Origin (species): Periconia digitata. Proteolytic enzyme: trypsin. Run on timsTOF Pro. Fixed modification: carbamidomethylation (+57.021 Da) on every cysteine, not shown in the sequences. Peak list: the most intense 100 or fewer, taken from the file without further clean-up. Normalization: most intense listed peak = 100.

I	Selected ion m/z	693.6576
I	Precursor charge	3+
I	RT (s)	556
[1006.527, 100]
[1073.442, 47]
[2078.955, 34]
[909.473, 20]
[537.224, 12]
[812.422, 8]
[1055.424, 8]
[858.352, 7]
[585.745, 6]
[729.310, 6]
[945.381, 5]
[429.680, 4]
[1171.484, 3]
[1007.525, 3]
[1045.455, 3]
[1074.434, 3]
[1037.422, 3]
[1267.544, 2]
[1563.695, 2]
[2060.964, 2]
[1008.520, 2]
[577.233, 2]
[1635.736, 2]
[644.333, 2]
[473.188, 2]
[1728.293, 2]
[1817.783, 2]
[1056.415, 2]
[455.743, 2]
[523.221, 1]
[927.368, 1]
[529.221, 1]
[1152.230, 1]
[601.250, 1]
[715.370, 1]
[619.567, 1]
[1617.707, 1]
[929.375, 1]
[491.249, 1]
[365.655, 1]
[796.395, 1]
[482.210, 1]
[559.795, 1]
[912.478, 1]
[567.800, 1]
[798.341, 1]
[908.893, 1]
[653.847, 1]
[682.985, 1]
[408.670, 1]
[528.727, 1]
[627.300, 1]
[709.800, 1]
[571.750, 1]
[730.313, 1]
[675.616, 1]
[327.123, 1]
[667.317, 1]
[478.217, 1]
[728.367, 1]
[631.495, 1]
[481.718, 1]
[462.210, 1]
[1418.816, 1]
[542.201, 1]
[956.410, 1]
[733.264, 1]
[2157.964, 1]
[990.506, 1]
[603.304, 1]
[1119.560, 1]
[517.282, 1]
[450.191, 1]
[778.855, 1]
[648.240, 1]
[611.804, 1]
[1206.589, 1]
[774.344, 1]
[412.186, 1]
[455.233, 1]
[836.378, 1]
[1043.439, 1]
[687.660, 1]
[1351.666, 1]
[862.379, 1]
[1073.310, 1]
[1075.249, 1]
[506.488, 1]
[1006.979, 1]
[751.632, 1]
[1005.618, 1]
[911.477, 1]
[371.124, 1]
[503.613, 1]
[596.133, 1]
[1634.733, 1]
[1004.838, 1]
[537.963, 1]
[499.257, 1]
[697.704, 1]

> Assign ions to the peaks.
644.33 y7 | 715.37 y8 +A | 812.42 y9 +P | 909.47 y10 +P | 1006.53 y11 +P | 567.80 y12^2 +Q | 601.25 b5 | 729.31 b6 +Q | 858.35 b7 +E | 429.68 b7^2 | 945.38 b8 +S | 1073.44 b9 +Q | 537.22 b9^2 | 585.75 b10^2 +P | 1267.54 b11 +P | 1563.70 b14 +PAQ | 1634.73 b15 +A | 627.30 y7-NH3 | 667.32 y14-NH3^2 | 927.37 b8-H2O | 1055.42 b9-H2O | 577.23 b10-NH3^2 | 709.80 b13-NH3^2 | 1617.71 b15-NH3 | 687.66 parent-H2O^3 | 2078.96 parent | 730.31 b6 isotope | 1007.53 y11 isotope | 1008.52 y11 2nd isotope

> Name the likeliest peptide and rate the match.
{"GREEEQESQPPPAQAPSGGK": "99%"}

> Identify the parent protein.
Eukaryotic translation initiation factor 3 subunit A (TIF32, A0A9W4UKF9), residues 1054 to 1073.